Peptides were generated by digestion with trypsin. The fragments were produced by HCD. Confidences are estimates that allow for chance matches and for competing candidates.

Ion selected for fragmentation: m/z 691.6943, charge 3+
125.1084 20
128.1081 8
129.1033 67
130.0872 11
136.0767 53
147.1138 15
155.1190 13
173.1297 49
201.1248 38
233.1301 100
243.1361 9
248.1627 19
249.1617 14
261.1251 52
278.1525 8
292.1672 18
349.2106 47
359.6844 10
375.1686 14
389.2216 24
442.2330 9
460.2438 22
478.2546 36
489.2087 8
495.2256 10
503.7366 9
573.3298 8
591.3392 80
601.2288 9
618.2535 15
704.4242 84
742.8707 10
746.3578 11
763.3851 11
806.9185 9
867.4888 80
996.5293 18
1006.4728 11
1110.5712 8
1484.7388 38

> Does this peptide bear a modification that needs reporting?
No, none.

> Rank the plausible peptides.
LSPYKPYNNEYLLETTK
Certainty: confident, 99%

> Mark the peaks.
129.1033: y1-H2O, 130.0872: y1-NH3, 136.0767: immonium Y, 147.1138: y1, 173.1297: a2, 201.1248: b2, 233.1301: PY-CO internal, 243.1361: LE internal, 248.1627: y2, 261.1251: PY internal, 292.1672: YK internal, 349.2106: y3, 375.1686: PYN internal, 389.2216: PYK internal, 460.2438: y4-H2O, 478.2546: y4, 573.3298: y5-H2O, 591.3392: y5, 618.2535: PYNNE internal, 704.4242: y6, 742.8707: y12²⁺, 763.3851: PYKPYN internal, 806.9185: y13²⁺, 867.4888: y7, 996.5293: y8, 1110.5712: y9, 1484.7388: y12

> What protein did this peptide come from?
Protocadherin-20 (PCDH20, Q8N6Y1), residues 477 to 493.